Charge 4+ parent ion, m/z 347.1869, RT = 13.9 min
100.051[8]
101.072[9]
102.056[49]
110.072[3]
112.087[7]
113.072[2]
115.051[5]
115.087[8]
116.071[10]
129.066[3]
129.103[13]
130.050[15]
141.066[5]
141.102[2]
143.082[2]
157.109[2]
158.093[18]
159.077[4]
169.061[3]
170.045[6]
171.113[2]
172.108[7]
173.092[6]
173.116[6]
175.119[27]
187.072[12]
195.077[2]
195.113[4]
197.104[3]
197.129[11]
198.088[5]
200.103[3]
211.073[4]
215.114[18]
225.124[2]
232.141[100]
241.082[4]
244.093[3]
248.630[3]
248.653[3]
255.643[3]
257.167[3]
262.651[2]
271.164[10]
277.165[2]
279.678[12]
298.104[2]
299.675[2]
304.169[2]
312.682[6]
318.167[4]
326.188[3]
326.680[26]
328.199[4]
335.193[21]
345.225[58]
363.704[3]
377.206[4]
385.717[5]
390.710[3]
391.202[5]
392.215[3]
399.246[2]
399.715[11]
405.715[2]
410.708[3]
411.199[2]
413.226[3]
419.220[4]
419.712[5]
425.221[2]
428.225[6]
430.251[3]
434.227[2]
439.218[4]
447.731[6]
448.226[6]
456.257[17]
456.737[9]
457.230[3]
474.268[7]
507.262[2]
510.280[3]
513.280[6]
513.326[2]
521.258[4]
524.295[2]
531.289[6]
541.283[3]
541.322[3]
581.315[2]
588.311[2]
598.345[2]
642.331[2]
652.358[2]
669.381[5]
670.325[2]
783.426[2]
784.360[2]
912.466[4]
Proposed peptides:
#1 KNRAAQEGGELGR	99%
PTMs: none
Elemental formula: C55H96N22O20
Monoisotopic mass: 1384.7171 Da
Order taken from the database: K1-R3
Fragment assignments: 232.14: y2 | 345.23: y3 | 102.06: Imm-E | 175.12: y1 | 326.68: b6-NH3 2+ | 335.19: b6 2+ | 158.09: y1-NH3 | 215.11: y2-NH3 | 456.26: y4-H2O | 187.07: int EG | 399.72: b7 2+ | 271.16: b5 2+ | 101.07: Imm-Q | 456.74: b9 2+ | 115.09: int AA-CO | 112.09: Imm-R-NH3 | 172.11: int AQ-CO | 474.27: y4 | 428.23: b8 2+ | 447.73: b9-H2O 2+ | 173.12: y3 2+ | 513.28: y5-H2O | 448.23: b9-NH3 2+ | 531.29: y5 | 391.20: b7-NH3 2+ | 419.71: b8-NH3 2+ | 669.38: b6 | 115.05: int GG | 159.08: int EG-CO | 328.20: y3-NH3 | 521.26: b10 2+ | 419.22: b8-H2O 2+ | 912.47: b9 | 413.23: int NRAA | 541.32: b5 | 244.09: int EGG | 200.10: int AQ | 169.06: int EG-H2O | 390.71: b7-H2O 2+ | 326.19: b6-H2O 2+ | 652.36: b6-NH3 | 524.30: b5-NH3 | 113.07: b2-H2O 2+ | 262.65: b5-NH3 2+ | 588.31: y6 | 171.11: int LG | 157.11: y1-H2O | 513.33: a5 | 143.08: int AA | 399.25: b3

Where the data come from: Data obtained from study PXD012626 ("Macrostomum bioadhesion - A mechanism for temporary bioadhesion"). Sample source (organism): Macrostomum lignano. Footprint, tail tissue or PNA pull-down proteins reduced (DTT), alkylated (iodoacetamide), digested with trypsin, chymotrypsin, V8, LysC or LysN, ZipTip C18 cleanup; nano-HPLC C18 column coupled to Q Exactive. The sample: strain: DV1; material: tail tissue; extract: deglycosylated. Digested with Lys-N. For these measurements the instrument was Q Exactive and fragmentation was done by HCD.